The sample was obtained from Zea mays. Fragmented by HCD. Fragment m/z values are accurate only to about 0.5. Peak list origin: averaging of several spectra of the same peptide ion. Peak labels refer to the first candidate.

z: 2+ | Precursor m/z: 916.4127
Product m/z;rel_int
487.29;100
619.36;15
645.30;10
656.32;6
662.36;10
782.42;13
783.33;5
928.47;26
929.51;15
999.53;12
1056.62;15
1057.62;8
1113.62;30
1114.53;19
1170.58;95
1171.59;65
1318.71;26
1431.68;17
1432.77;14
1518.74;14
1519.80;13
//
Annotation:
* 487.29 = y4
* 928.47 = y7 +FYM
* 999.53 = y8 +A
* 1056.62 = y9 +G
* 1113.62 = y10 +G
* 1170.58 = y11 +G
* 1431.68 = y13 +NF
* 1518.74 = y14 +S
* 662.36 = b7
* 645.30 = b7-NH3
* 929.51 = y7 isotope
* 1057.62 = y9 isotope
* 1114.53 = y10 isotope
* 1171.59 = y11 isotope
* 1432.77 = y13 isotope
* 1519.80 = y14 isotope
Top candidate: AGGQSNFGGGAFYMPNTR
Chance of being right: 90%
Modifications: none
Calculated monoisotopic mass: 1830.8108 Da
Explained intensity: 88%
Stretches of unproven order: A1-Q4, N6-F7, F12-M14, P15-R18